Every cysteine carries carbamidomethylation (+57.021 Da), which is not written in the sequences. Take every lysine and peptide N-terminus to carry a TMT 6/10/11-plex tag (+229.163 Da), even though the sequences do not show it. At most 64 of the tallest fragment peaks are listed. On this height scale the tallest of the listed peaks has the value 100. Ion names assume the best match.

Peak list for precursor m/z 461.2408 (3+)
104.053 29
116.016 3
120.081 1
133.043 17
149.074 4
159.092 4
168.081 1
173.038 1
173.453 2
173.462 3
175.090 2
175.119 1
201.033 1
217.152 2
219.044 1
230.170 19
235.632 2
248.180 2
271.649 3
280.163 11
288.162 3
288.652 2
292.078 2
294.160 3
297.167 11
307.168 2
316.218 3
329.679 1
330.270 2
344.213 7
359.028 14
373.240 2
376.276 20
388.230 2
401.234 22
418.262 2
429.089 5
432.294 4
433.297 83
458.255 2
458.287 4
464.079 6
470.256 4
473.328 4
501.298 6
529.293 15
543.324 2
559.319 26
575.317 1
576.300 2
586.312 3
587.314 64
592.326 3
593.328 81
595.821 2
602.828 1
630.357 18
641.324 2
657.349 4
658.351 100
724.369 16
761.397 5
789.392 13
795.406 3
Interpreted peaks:
658.351  b4
433.297  y2
593.328  y3
587.314  b3
104.053  imm(M)
559.319  a3
401.234  b2
376.276  y1
230.170  cleaved tag
630.357  a4
133.043  imm(C(cam))
724.369  y4
789.392  b5
297.167  y3 2+
344.213  b1
761.397  a5
159.092  imm(W)
795.406  y5
316.218  a1
288.652  y3-NH3 2+
576.300  y3-NH3
373.240  a2
217.152  y2 2+
641.324  b4-NH3
292.078  internal MC
575.317  y3-H2O
Putative peptide: NGWAMCGK, 99%
Modifications: only the fixed ones; Elemental formula: C54[13C]8H98N14[15N]2O15S2; Mass error: -3.1 ppm; Matched intensity: 80%; Backbone bonds with an ion: 7 of 7; Protein: Beta-defensin 126 (DEFB126, Q9BYW3); Residues: 47-54; Taxon: Homo sapiens; Observed mass: 1380.701 Da

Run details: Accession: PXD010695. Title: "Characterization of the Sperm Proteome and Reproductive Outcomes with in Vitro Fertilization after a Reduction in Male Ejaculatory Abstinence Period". The origin of the sample is Homo sapiens. Conditions of this sample: material: sperm from semen; clinical group: normal. The protease here was trypsin. Recorded with HCD fragmentation (instrument: Orbitrap Fusion).